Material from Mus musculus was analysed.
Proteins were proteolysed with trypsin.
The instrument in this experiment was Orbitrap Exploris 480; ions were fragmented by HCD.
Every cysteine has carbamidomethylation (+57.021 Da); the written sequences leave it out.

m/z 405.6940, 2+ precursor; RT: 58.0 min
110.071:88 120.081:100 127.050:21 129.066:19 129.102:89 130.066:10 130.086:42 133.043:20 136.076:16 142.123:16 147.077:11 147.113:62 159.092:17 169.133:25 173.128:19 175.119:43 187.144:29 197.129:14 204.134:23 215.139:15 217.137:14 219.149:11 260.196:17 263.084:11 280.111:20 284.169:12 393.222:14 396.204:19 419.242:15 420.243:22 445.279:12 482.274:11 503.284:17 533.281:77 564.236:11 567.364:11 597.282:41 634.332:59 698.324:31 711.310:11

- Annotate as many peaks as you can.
  - 120.081: immonium F
- 129.102: y1-H2O
- 130.086: y1-NH3
- 147.113: y1
- 204.134: y2
- 219.149: a2
- 564.236: y5
- 711.310: y6

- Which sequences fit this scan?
  #1 VFNMDGK (confidence 95%)

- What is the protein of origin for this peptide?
  tRNA (guanine(37)-N(1))-methyltransferase (Trmt5, Q9D0C4), residues 344 to 350.

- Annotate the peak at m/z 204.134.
  You are looking at y2 at m/z 204.134, which corresponds to the last 2 residues (GK), charge 1+.

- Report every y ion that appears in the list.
  y1, y2, y5 and y6.

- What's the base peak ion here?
  m/z 120.081 corresponds to immonium F, i.e. the immonium ion of phenylalanine.